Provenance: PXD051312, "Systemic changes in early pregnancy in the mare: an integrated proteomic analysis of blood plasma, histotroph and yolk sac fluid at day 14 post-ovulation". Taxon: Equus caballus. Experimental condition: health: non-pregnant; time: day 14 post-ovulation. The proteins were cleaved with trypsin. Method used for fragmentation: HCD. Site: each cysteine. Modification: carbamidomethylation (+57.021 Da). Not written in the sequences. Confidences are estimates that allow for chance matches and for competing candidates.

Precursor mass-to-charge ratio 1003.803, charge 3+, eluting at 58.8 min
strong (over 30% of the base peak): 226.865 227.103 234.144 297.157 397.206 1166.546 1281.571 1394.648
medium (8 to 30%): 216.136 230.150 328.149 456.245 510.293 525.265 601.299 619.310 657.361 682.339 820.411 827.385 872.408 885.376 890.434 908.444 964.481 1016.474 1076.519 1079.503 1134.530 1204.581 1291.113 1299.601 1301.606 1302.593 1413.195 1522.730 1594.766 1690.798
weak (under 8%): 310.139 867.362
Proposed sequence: GQPEPETKYSTTPAQLDSDGSYFLYSK - high
Modified residues: none
Molecular formula: C134H197N31O48
Theoretical neutral mass: 3008.3927 Da
Peptide ends: one end was not made by the enzyme
Peak assignments:
ion	m/z
y2 +SK	234.144
y3 +Y	397.206
y4 +L	510.293
y5 +F	657.361
y6 +Y	820.411
y8 +GS	964.481
y9 +D	1079.503
y10 +S	1166.546
y11 +D	1281.571
y12 +L	1394.648
y13 +Q	1522.730
y15 +PA	1690.798
y23²⁺	1299.601
y2-H2O	216.136
y7-NH3	890.434
y23-NH3²⁺	1291.113
b12-H2O	1301.606
b12-NH3	1302.593
int PE	227.103
int TK	230.150
int PAQ	297.157
int PET-H2O	310.139
int PET	328.149
int PETK	456.245
int PAQLD	525.265
int PETKY	619.310
int PEPETK	682.339